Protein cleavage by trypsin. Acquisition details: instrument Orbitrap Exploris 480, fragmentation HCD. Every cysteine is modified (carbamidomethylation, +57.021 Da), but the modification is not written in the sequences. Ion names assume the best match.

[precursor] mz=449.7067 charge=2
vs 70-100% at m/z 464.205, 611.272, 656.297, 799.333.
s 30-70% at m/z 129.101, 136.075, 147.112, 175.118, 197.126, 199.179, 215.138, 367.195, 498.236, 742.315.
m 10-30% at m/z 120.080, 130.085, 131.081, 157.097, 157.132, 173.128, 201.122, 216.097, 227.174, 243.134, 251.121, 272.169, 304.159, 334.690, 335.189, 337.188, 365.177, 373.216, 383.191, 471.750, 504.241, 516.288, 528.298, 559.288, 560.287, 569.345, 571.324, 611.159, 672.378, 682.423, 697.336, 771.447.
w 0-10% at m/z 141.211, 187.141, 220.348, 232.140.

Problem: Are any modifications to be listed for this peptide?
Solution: Negative.

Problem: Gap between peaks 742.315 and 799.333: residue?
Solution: A residue mass of 57.021, that of glycine (G), matches the observed gap of 57.018.

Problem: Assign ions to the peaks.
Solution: y_7 at 799.333; y_5 at 611.272; y_4 at 464.205; a_2 at 129.101; y_1 at 175.118; y_6 at 742.315; b_2 at 157.097; imm. F at 120.080

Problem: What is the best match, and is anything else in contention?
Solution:
  VGMFSSDR: 0.98

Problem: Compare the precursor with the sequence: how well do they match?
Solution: A theoretical m/z of 449.7080 puts the error at -2.9 ppm.

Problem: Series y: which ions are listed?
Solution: y1, y4, y5, y6 and y7.

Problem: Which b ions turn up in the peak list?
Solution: b2.

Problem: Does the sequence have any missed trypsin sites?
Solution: The peptide contains none.